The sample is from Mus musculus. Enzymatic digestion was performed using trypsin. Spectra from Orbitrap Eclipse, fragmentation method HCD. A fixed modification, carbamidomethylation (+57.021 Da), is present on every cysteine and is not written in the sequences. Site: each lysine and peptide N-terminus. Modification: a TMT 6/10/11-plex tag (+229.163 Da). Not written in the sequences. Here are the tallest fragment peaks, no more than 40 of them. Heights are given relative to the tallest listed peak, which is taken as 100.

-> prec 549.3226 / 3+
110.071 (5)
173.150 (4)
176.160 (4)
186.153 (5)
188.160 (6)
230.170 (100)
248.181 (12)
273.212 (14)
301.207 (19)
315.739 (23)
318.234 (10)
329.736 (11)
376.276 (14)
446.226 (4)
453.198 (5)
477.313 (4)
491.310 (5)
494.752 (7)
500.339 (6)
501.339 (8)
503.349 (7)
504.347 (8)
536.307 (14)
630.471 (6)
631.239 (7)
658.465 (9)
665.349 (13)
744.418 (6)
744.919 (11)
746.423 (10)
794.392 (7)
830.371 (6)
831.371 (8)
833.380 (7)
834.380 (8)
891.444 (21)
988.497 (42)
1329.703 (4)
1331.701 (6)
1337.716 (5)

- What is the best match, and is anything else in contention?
  AKPPEECK
Conf.: very high

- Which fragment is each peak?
  intact tag at 230.170, a1 at 273.212, b1 at 301.207, b2^2 at 329.736, y1 at 376.276, y5^2 at 446.226, int(PPEE) at 453.198, b5^2 at 491.310, y6^2 at 494.752, y2 at 536.307, a2 at 630.471, b2 at 658.465, y3 at 665.349, y4 at 794.392, y5 at 891.444, y6 at 988.497